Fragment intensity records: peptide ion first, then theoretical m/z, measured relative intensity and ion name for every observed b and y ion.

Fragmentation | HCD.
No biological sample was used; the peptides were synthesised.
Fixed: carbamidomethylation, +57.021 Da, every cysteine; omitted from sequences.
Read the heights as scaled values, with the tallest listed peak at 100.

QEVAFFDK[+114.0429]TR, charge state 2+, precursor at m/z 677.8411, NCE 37
998.505 | 100.00 (y7)
780.400 | 91.99 (y5)
927.468 | 91.02 (y6)
518.305 | 58.01 (y3)
1097.574 | 54.98 (y8)
258.108 | 45.00 (b2)
633.331 | 40.99 (y4)
175.119 | 29.00 (y1)
357.177 | 13.00 (b3)
276.167 | 12.00 (y2)
1226.616 | 10.00 (y9)

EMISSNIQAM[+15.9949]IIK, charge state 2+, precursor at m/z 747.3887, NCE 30
261.090 | 100.00 (b2)
1120.603 | 87.99 (y10)
719.412 | 50.98 (y6)
1033.571 | 39.99 (y9)
591.353 | 30.00 (y5)
946.539 | 25.00 (y8)
832.496 | 24.00 (y7)
1233.687 | 24.00 (y11)
147.113 | 18.99 (y1)
520.316 | 14.00 (y4)
260.197 | 12.00 (y2)
374.174 | 11.00 (b3)
373.281 | 8.00 (y3)
617.347 | 5.00 (y11++)
461.206 | 4.00 (b4)
662.281 | 4.00 (b6)
775.365 | 4.00 (b7)
517.289 | 1.00 (y9++)
560.805 | 1.00 (y10++)

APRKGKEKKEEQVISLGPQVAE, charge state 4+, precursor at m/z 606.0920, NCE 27
702.067 | 100.00 (b19+++)
627.030 | 85.55 (b17+++)
735.090 | 28.88 (b20+++)
219.098 | 25.56 (y2)
148.060 | 17.77 (y1)
940.042 | 15.55 (b17++)
608.023 | 14.44 (b16+++)
911.531 | 10.00 (b16++)
811.473 | 7.78 (b14++)
541.318 | 6.67 (b14+++)
570.328 | 6.67 (b15+++)
659.381 | 6.67 (b18+++)
758.769 | 5.55 (b21+++)
1052.597 | 5.55 (b19++)
318.166 | 4.44 (y3)
503.623 | 3.33 (b13+++)
600.299 | 3.33 (y6)
754.931 | 3.33 (b13++)
854.989 | 3.33 (b15++)
705.397 | 2.22 (b12++)
543.277 | 1.11 (y5)

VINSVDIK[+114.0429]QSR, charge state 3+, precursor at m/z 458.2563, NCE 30
860.458 | 100.00 (y6)
632.347 | 58.98 (y4)
390.210 | 42.99 (y3)
745.432 | 33.01 (y5)
959.527 | 26.00 (y7)
213.160 | 25.00 (b2)
523.783 | 24.00 (y8++)
262.151 | 21.00 (y2)
1046.559 | 16.00 (y8)
175.119 | 15.00 (y1)
580.805 | 15.00 (y9++)
373.219 | 13.00 (y5++)
480.267 | 12.00 (y7++)
430.733 | 9.00 (y6++)
628.330 | 7.00 (b6)
327.203 | 6.00 (b3)
414.235 | 6.00 (b4)
316.677 | 5.00 (y4++)
637.347 | 4.00 (y10++)
1160.602 | 2.00 (y9)

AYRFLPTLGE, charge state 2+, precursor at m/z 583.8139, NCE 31
205.082 | 100.00 (y2)
651.361 | 83.98 (b5)
849.462 | 83.98 (b7)
962.546 | 62.99 (b8)
148.060 | 47.00 (y1)
516.266 | 45.00 (y5)
1019.567 | 33.01 (b9)
318.166 | 24.00 (y3)
425.235 | 14.00 (b7++)
374.711 | 12.00 (b6++)
538.277 | 12.00 (b4)
391.209 | 10.00 (b3)
510.287 | 8.00 (b9++)

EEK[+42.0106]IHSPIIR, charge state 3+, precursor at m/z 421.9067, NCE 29
498.340 | 100.00 (y4)
585.372 | 50.00 (y5)
249.674 | 39.99 (y4++)
503.314 | 37.99 (y8++)
361.719 | 34.01 (y6++)
288.203 | 23.00 (y2)
722.431 | 21.00 (y6)
401.287 | 20.00 (y3)
418.261 | 15.00 (y7++)
175.119 | 14.00 (y1)
293.190 | 8.00 (y5++)
567.835 | 6.00 (y9++)
835.515 | 3.00 (y7)

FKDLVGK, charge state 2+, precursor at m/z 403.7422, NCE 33
531.314 | 100.00 (y5)
204.134 | 89.99 (y2)
659.409 | 49.00 (y6)
303.203 | 43.99 (y3)
147.113 | 25.00 (y1)
416.287 | 21.00 (y4)
330.208 | 17.00 (y6++)
391.198 | 17.00 (b3)
276.171 | 13.00 (b2)
504.282 | 7.00 (b4)
603.350 | 2.00 (b5)

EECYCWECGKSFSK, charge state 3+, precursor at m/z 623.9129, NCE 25
644.776 | 100.00 (y10++)
726.308 | 72.02 (y11++)
564.761 | 47.00 (y9++)
806.323 | 47.00 (y12++)
471.721 | 15.00 (y8++)
407.200 | 10.00 (y7++)
813.392 | 7.00 (y7)
259.092 | 6.00 (b2)
942.435 | 6.00 (y8)
234.145 | 4.00 (y2)
468.245 | 4.00 (y4)
653.362 | 4.00 (y6)
1128.514 | 4.00 (y9)
147.113 | 3.00 (y1)
327.184 | 3.00 (y6++)
870.844 | 3.00 (y13++)
381.213 | 2.00 (y3)
419.123 | 2.00 (b3)
1288.545 | 2.00 (y10)

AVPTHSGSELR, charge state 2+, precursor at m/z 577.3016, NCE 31
492.249 | 100.00 (y9++)
393.199 | 24.00 (y7++)
983.490 | 18.99 (y9)
648.331 | 14.00 (y6)
785.390 | 10.00 (y7)
443.723 | 8.00 (y8++)
288.203 | 7.00 (y2)
886.438 | 6.00 (y8)
171.113 | 5.00 (b2)
561.299 | 5.00 (y5)
541.783 | 3.00 (y10++)
175.119 | 2.00 (y1)

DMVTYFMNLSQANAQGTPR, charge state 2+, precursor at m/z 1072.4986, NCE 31
1029.507 | 100.00 (y10)
1256.634 | 43.99 (y12)
272.172 | 42.99 (y2)
1387.675 | 42.99 (y13)
814.417 | 41.99 (y8)
247.075 | 39.99 (b2)
1534.743 | 38.99 (y14)
430.241 | 28.00 (y4)
1142.591 | 25.00 (y11)
942.475 | 23.00 (y9)
346.143 | 21.00 (b3)
447.191 | 21.00 (b4)
743.379 | 17.00 (y7)
558.299 | 15.00 (y5)
1798.854 | 14.00 (y16)
629.337 | 13.00 (y6)
1697.806 | 9.00 (y15)
175.119 | 6.00 (y1)

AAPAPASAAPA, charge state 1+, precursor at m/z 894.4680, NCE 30
637.330 | 100.00 (b8)
566.293 | 73.00 (b7)
752.394 | 68.02 (y9)
708.367 | 60.99 (b9)
258.145 | 13.00 (y3)
240.134 | 7.00 (b3)
329.182 | 7.00 (y4)
479.261 | 7.00 (b6)
187.108 | 6.00 (y2)
408.224 | 6.00 (b5)
655.341 | 6.00 (y8)
311.171 | 5.00 (b4)
584.304 | 5.00 (y7)

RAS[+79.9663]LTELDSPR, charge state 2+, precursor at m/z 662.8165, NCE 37
359.204 | 100.00 (y3)
175.119 | 31.01 (y1)
228.146 | 15.00 (b2)
272.172 | 15.00 (y2)
930.489 | 15.00 (y8)
587.315 | 13.00 (y5)
817.405 | 11.00 (y7)
716.357 | 6.00 (y6)
474.231 | 4.00 (y4)
966.429 | 4.00 (b8)
738.318 | 2.00 (b6)